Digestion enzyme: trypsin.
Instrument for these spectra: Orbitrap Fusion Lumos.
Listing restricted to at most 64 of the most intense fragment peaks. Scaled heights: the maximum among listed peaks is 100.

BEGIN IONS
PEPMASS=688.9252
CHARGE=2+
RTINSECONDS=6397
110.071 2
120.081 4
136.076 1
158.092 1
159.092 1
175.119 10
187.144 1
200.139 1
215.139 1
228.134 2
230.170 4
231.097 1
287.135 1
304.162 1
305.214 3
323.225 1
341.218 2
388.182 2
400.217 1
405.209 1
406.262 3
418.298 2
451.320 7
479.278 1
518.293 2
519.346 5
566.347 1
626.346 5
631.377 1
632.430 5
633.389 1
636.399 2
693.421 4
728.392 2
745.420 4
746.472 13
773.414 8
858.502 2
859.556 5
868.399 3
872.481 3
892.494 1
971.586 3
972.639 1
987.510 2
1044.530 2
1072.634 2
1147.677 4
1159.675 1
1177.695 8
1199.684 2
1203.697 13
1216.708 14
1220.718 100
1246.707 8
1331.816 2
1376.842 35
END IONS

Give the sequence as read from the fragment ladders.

The uncharged mass of the precursor at m/z 688.9252 (2+) is 1375.836 Da.

y series, C-terminal residue first, counted from water plus a proton (19.018):
y1 175.119: +156.101 = R
y2 304.162: +129.043 = E
y3 405.209: +101.047 = T
y4 518.293: +113.084 = L/I
y5 631.377: +113.084 = L/I
y6 745.420: +114.043 = N
y7 858.502: +113.082 = L/I
y8 971.586: +113.084 = L/I
Taking the last y ion from MH+ leaves 405.26 = T with the terminal +304.21

b ladder, read from the N-terminal end, beginning with a proton (1.007):
b1 406.262: +405.255 = T with the terminal +304.21
b2 519.346: +113.084 = L/I
b3 632.430: +113.084 = L/I
b4 746.472: +114.042 = N
b5 859.556: +113.084 = L/I
b6 972.639: +113.083 = L/I
Difference between MH+ less water and the last b ion: 386.19 = an unread stretch

Record: peptide [TMTpro]-TLINILTER, matched; mass 1375.836 Da, calculated. Telling L from I takes more than these masses.

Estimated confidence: confident, 99%
Ions assigned:
y1: 175.12
y2: 304.16
y3: 405.21
y4: 518.29
y5: 631.38
y6: 745.42
y7: 858.50
y8: 971.59
b1: 406.26
b2: 519.35
b3: 632.43
b4: 746.47
b5: 859.56
b6: 972.64
y1-NH3: 158.09
y2-NH3: 287.14
y3-NH3: 388.18
y6-NH3: 728.39
p: 1376.84
cleaved tag: 305.21